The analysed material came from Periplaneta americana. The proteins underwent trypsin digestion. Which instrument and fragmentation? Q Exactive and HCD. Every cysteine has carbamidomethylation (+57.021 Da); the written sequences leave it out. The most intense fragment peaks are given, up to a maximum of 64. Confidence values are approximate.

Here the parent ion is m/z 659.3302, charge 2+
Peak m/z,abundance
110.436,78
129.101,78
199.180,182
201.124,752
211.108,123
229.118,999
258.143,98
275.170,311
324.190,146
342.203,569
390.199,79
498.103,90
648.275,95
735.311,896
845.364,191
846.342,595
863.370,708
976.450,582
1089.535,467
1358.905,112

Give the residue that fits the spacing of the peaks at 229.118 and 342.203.
It works out to 113.085, which fits leucine or isoleucine (L/I) (residue mass 113.084).

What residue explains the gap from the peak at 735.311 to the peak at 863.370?
Gap of 128.059 observed, consistent with residue mass 128.059 for glutamine (Q).

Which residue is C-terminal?
Lysine (K).

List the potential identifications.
{"EVLIQSEEDQK": "near certain, 99%"}

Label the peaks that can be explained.
229.118 is b2, 735.311 is y6, 201.124 is a2, 863.370 is y7, 846.342 is y7-NH3, 976.450 is y8, 342.203 is b3, 1089.535 is y9, 275.170 is y2, 845.364 is y7-H2O, 324.190 is b3-H2O, 211.108 is b2-H2O, 258.143 is y2-NH3, 648.275 is y5, 390.199 is y3, 129.101 is y1-H2O

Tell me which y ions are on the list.
y2, y3, y5, y6, y7, y8 and y9.

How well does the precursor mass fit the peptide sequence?
Computed m/z 659.3303, giving -0.1 ppm error.

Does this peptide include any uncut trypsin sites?
Count: 0.